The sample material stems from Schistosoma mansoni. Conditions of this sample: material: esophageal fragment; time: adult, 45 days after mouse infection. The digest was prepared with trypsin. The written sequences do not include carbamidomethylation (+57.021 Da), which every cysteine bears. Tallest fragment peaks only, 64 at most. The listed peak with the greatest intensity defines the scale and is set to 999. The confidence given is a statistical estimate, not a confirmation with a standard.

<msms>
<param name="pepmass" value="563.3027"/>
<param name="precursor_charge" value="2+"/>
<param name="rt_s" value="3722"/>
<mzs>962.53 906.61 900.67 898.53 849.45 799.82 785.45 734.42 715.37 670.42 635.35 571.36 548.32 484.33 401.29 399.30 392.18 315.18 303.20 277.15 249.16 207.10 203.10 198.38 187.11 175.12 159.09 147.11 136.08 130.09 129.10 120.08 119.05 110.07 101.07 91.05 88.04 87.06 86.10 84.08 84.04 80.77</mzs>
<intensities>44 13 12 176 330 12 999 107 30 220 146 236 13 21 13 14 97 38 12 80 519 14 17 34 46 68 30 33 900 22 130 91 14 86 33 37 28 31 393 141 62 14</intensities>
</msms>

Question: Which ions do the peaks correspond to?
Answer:
175.12 → y1+ +R
401.29 → y3+ +LL
548.32 → y4+ +M[+15.9949]
635.35 → y5+ +S
734.42 → y6+ +V
849.45 → y7+ +D
962.53 → y8+ +L
277.15 → b2+ +YL
392.18 → b3+ +D
484.33 → y4-CH4SO+
571.36 → y5-CH4SO+
670.42 → y6-CH4SO+
785.45 → y7-CH4SO+
898.53 → y8-CH4SO+
249.16 → a2+
187.11 → internal VS
86.10 → imm L/I
88.04 → imm D
136.08 → imm Y

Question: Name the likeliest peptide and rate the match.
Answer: {"YLDVSM[+15.9949]LLR": 0.99}

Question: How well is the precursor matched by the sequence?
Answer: The m/z calculates to 563.3023, so the error is +0.8 ppm.

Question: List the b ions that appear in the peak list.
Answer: b2 and b3.

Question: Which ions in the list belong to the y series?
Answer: y1, y3, y4, y5, y6, y7 and y8.

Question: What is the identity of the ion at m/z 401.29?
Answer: That's y3+ at m/z 401.29, in other words the last 3 residues (LLR), charge 1+.